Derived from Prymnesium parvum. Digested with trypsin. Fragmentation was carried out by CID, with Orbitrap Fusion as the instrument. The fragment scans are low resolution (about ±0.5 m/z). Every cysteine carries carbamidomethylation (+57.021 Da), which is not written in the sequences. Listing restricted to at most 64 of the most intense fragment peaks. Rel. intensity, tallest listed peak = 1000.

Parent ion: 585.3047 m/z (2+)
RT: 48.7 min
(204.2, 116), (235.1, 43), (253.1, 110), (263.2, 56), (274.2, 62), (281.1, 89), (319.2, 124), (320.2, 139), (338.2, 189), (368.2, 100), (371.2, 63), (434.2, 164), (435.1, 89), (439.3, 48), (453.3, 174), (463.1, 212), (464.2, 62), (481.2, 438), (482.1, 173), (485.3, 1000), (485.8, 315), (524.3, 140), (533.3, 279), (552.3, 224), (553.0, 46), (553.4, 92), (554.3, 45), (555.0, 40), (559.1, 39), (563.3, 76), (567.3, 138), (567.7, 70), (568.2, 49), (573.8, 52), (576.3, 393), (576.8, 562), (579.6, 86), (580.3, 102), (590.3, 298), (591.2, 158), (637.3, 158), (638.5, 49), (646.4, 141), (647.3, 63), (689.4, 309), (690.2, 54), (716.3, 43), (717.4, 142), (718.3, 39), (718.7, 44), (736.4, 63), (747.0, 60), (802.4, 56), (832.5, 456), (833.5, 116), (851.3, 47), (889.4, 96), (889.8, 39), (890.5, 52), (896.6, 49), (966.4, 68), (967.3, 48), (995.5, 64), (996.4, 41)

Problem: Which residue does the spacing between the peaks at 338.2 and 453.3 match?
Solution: Gap 115.1: aspartate (D), residue mass 115.0.

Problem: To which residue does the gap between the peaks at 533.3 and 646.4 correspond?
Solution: That is a gap of 113.1, so it matches leucine or isoleucine (L/I) (residue mass 113.1).

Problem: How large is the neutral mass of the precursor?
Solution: The expression (m/z − 1.00728) × 2 evaluates to 1168.595 Da.

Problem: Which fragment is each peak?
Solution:
274.2: y2+
319.2: b6++
320.2: b3-H2O+
338.2: b3+
453.3: b4+
485.3: y8++
524.3: b5+
533.3: y4+
576.8: p-H2O++
637.3: b6+
638.5: b6+ iso1
646.4: y5+
647.3: y5+ iso1
717.4: y6+
718.3: y6+ iso1
832.5: y7+
833.5: y7+ iso1
896.6: b8+
995.5: b9+
996.4: b9+ iso1

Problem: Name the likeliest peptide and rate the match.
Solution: SLHDAICVVR - high, 98%

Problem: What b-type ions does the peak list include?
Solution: b3, b4, b5, b6, b8 and b9.

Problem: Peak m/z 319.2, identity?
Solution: The peak at m/z 319.2 belongs to b6++, i.e. the first 6 residues (SLHDAI), charge 2+.